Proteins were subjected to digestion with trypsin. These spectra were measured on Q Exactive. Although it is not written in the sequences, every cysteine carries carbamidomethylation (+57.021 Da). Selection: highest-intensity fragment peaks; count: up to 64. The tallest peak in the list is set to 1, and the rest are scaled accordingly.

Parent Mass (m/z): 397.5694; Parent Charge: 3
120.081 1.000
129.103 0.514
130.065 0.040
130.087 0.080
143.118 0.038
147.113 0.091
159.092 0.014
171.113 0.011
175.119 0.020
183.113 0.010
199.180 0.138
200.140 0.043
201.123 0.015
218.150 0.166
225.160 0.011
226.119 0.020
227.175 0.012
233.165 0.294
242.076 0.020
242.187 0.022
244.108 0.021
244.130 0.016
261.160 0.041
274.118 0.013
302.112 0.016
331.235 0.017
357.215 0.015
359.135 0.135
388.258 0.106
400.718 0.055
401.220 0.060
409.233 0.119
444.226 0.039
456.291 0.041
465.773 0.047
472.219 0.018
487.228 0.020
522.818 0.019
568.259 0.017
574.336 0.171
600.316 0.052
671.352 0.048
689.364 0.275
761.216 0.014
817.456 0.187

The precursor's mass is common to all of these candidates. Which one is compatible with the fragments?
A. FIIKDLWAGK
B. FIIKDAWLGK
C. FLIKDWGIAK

(C)

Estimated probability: 99%
Assigned peaks: 120.081 = imm F; 129.103 = y1-H2O+; 130.087 = y1-NH3+; 143.118 = internal-GI-CO; 147.113 = y1+; 159.092 = imm W; 171.113 = internal-GI; 199.180 = internal-LI-CO; 200.140 = y2-H2O+; 201.123 = y2-NH3+; 218.150 = y2+; 227.175 = internal-LI; 233.165 = a2+; 242.187 = internal-IK; 244.108 = internal-WG; 244.130 = internal-KD; 261.160 = b2+; 274.118 = internal-DW-CO; 302.112 = internal-DW; 331.235 = y3+; 357.215 = internal-IKD; 359.135 = internal-DWG; 388.258 = y4+; 400.718 = y7-NH3++; 409.233 = y7++; 465.773 = y8++; 472.219 = internal-DWGI; 487.228 = internal-KDWG; 574.336 = y5+; 671.352 = y6-H2O+; 689.364 = y6+; 817.456 = y7+